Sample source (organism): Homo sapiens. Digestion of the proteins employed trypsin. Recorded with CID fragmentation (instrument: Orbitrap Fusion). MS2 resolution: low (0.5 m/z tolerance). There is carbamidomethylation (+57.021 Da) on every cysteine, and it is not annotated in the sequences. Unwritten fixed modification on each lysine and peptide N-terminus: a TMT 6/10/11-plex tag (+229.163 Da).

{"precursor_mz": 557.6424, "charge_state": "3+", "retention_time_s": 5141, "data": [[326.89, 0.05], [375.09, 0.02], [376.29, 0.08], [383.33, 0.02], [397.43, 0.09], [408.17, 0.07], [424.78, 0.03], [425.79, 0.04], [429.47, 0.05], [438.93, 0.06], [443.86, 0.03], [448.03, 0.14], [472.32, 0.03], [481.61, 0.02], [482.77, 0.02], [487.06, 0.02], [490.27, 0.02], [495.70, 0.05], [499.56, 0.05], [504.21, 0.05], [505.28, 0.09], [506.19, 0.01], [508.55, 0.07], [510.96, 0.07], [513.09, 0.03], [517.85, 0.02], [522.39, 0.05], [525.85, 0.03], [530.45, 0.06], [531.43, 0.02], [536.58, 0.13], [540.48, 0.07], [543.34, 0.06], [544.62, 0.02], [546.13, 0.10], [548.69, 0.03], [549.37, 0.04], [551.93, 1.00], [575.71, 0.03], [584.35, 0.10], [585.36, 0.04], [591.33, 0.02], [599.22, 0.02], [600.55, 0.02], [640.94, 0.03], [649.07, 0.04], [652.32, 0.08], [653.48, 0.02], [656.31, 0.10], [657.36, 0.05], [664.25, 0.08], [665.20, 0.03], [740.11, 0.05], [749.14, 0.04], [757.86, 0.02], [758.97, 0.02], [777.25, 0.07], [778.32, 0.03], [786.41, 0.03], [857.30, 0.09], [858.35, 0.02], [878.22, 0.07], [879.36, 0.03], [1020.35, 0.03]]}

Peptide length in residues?
12 residues in total.

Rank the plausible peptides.
IEIAHTLCLSER
Confidence: 99%
Not ruled out: nothing close

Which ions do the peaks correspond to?
ion	m/z
parent-H2O+++	551.93
b6++	448.03
b8++	584.35
b4+	656.31
b5++	397.43
y5+	664.25
y7+	878.22
y6+	777.25
b4+ 13C	657.36
y6+ 13C	778.32
b2+	472.32
b9++	640.94
y7+ 13C	879.36
y5+ 13C	665.20

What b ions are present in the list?
b2, b4, b5, b6, b8 and b9.

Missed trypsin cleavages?
Zero missed sites.